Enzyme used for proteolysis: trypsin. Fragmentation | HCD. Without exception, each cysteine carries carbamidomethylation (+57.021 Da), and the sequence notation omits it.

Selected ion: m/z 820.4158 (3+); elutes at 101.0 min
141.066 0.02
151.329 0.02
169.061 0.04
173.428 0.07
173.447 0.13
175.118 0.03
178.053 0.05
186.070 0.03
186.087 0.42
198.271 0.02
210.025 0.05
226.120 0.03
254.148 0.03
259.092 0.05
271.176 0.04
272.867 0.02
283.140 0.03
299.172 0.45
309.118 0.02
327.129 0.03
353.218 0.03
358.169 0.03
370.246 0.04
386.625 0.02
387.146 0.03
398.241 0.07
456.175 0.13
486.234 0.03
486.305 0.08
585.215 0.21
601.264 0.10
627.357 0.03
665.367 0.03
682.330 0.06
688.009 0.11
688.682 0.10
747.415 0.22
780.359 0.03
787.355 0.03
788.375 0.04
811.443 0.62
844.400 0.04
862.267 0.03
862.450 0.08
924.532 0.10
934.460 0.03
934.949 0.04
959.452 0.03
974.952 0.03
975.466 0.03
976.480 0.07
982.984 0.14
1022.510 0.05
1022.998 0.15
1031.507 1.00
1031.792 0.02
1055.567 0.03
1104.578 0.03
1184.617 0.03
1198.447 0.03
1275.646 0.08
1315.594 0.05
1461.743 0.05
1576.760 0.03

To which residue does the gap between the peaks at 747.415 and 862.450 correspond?
The distance between the peaks is 115.035, which fits the residue mass of aspartate (D), 115.027.

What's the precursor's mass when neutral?
It comes to 2458.226 Da, via (m/z − 1.00728) × 3.

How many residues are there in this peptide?
Its length is 23 residues.

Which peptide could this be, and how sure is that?
  ANLVPPYQDSVGNKNDGGFPLTR (confidence 99%)

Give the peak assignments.
y19^2	1031.507
b3	299.172
b2	186.087
y7	747.415
y19-NH3^2	1022.998
y18^2	982.984
internal PPYQD	601.264
y12	1275.646
y4	486.305
y8	862.450
y9	976.480
b4	398.241
y19-H2O^2	1022.510
y14	1461.743
b2-NH3	169.061
y16-NH3^2	844.400
a4	370.246
a3	271.176
y9-NH3	959.452
y10	1104.578
y1	175.118
y15	1576.760
internal PPYQ	486.234
y17^2	934.460
internal KND	358.169

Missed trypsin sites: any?
1 missed: after K14.

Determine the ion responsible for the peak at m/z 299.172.
At m/z 299.172 the ion is b3, which denotes the first 3 residues (ANL), charge 1+.

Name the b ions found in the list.
b2, b3 and b4.